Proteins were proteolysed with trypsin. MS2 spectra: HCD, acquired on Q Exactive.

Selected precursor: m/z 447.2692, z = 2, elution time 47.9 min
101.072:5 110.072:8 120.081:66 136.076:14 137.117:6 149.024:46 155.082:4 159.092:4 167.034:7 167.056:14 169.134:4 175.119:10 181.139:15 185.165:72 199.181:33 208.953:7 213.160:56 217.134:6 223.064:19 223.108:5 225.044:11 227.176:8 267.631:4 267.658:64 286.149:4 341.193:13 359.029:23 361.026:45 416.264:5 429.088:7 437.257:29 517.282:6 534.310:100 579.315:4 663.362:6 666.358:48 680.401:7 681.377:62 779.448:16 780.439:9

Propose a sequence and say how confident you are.
LVFPGAQR(+6)
Probability: 0.99

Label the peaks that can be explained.
101.072  imm. Q
120.081  imm. F
155.082  PG internal
181.139  y1
185.165  a2
213.160  b2
267.658  y5^2
341.193  y6^2
437.257  y4
517.282  y5-17
534.310  y5
681.377  y6
780.439  y7

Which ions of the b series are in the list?
b2.

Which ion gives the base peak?
m/z 534.310: y5, the last 5 residues (PGAQR), charge 1+.

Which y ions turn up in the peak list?
y1, y4, y5, y6 and y7.